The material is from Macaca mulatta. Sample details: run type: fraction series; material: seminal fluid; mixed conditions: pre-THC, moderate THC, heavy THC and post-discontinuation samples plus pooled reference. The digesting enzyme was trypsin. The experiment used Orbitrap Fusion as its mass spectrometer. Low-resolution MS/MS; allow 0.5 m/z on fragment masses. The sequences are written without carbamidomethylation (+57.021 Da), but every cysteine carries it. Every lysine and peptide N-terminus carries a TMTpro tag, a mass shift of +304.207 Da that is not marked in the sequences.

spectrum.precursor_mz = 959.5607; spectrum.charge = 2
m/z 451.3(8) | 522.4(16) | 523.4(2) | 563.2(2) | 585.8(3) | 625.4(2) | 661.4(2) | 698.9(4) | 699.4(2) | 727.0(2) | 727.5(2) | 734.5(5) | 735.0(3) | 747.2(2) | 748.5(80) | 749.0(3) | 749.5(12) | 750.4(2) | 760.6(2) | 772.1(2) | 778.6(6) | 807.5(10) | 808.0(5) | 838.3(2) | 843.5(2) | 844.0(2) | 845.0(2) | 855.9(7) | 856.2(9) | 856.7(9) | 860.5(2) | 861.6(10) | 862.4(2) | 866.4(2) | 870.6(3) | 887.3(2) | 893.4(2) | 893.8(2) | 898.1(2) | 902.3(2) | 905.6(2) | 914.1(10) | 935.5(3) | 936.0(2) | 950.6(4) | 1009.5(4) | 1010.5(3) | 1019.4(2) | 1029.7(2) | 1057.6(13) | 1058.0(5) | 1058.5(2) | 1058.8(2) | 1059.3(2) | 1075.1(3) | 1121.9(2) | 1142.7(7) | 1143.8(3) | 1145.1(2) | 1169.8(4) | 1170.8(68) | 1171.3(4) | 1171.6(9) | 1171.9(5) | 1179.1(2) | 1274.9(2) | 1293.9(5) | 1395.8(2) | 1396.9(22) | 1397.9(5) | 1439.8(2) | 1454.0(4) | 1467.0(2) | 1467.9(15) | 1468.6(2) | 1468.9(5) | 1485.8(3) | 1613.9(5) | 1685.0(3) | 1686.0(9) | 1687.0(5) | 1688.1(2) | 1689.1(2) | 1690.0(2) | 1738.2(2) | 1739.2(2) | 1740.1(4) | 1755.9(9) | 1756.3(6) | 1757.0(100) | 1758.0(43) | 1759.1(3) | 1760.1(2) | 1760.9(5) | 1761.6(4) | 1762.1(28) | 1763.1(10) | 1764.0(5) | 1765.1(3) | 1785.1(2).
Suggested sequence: CCKLPEAK (high, 98%)
PTMs: only the fixed ones
Mass error: +3.7 ppm
Intensity explained: 37%
Neutral mass: 1917.107 Da
Stretches of unproven order: P5-E6
Fragment ions:
  451.3 y1
  522.4 y2
  523.4 y2 iso1
  625.4 b2
  727.5 y7²⁺
  748.5 y4
  861.6 y5
  862.4 y5 iso1
  950.6 precursor-H2O²⁺
  1029.7 a3
  1057.6 b3
  1142.7 a4
  1170.8 b4
  1293.9 y6
  1396.9 b6
  1397.9 b6 iso1
  1454.0 y7
  1467.9 b7